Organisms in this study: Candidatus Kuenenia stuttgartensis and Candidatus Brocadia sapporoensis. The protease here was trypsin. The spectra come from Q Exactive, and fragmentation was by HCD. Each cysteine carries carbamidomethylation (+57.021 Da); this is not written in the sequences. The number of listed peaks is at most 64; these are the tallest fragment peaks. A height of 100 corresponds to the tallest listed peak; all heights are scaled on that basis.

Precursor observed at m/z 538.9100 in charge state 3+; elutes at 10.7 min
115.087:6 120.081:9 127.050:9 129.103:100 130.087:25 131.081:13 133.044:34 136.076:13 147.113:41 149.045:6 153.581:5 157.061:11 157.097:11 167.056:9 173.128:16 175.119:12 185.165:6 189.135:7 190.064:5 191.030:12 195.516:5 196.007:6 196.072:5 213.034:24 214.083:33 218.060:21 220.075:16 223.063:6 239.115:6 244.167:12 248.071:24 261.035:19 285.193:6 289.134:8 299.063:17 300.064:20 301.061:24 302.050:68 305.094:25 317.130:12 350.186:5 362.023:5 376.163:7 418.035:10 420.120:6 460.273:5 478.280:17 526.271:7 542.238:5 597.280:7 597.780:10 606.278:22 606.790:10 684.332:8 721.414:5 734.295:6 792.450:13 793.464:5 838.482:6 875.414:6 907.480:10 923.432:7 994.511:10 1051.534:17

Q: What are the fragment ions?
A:
  129.10 y1-H2O
  130.09 y1-NH3
  133.04 immonium C(cam)
  147.11 y1
  220.08 a2
  248.07 b2
  305.09 b3
  317.13 CGV internal
  420.12 CGSD internal
  460.27 y4-H2O
  478.28 y4
  526.27 y10++
  597.28 y11-H2O++
  597.78 y11-H2O++ M+1
  684.33 y13++
  721.41 y6
  792.45 y7
  907.48 y8
  994.51 y9
  1051.53 y10

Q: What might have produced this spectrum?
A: SCGVCGSDASRPPHK
Est. probability: 0.99

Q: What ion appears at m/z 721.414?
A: m/z 721.414 is due to y6, that is, the last 6 residues (SRPPHK), charge 1+.

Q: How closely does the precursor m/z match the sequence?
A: The deviation from the calculated m/z of 538.9086 is +2.7 ppm.